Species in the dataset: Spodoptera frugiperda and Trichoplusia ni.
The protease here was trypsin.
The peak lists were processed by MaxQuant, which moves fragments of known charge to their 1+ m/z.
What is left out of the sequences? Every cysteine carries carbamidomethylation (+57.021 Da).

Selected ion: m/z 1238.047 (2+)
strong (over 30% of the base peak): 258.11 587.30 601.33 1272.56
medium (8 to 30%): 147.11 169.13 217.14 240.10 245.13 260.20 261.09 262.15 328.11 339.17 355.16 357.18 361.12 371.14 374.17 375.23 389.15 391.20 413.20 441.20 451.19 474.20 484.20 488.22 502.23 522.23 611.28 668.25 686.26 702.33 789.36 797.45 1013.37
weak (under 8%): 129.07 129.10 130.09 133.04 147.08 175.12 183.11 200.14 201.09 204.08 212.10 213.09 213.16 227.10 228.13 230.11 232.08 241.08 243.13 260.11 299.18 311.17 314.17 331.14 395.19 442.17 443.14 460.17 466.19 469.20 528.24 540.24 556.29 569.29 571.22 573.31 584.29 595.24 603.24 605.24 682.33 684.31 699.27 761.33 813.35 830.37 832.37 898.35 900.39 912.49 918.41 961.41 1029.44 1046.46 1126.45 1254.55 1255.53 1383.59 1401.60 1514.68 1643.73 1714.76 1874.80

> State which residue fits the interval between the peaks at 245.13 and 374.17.
The residue mass of glutamate (E) is 129.04, which matches the gap of 129.04.

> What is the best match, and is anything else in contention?
LMEQVCAELEPEQESDPDDIK - 99%

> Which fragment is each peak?
y1-H2O 129.10; y1-NH3 130.09; imm. C(cam) 133.04; y1 147.11; a2 217.14; b2 245.13; y2 260.20; int. AEL 314.17; int. DPD 328.11; int. VCA 331.14; int. EQV-H2O 339.17; int. PEQ 355.16; int. EQV 357.18; int. CAE 361.12; int. MEQ-H2O 371.14; b3 374.17; int. MEQ 389.15; int. PDDI 441.20; int. DPDD 443.14; int. QESD 460.17; int. EPEQ 484.20; int. MEQV 488.22; b4 502.23; y5-H2O 569.29; y5 587.30; int. PEQESD 686.26; y6 702.33; b6 761.33; y7 789.36; b7 832.37; y8-H2O 900.39; y8 918.41; b8 961.41; y9-NH3 1029.44; y9 1046.46; y11-H2O 1254.55; y11-NH3 1255.53; y11 1272.56; y12-H2O 1383.59; y12 1401.60; y13 1514.68; y14 1643.73; y15 1714.76; y16 1874.80

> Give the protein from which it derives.
Peroxin-19 (LOC118280299, A0A9R0E4B9, Spodoptera frugiperda), residues 225 to 245; number of other genes with the same peptide: 1.

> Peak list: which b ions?
b2, b3, b4, b6, b7 and b8.

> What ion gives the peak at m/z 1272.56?
At m/z 1272.56: y11, corresponding to the last 11 residues (PEQESDPDDIK), charge 1+.

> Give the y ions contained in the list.
y1, y2, y5, y6, y7, y8, y9, y11, y12, y13, y14, y15 and y16.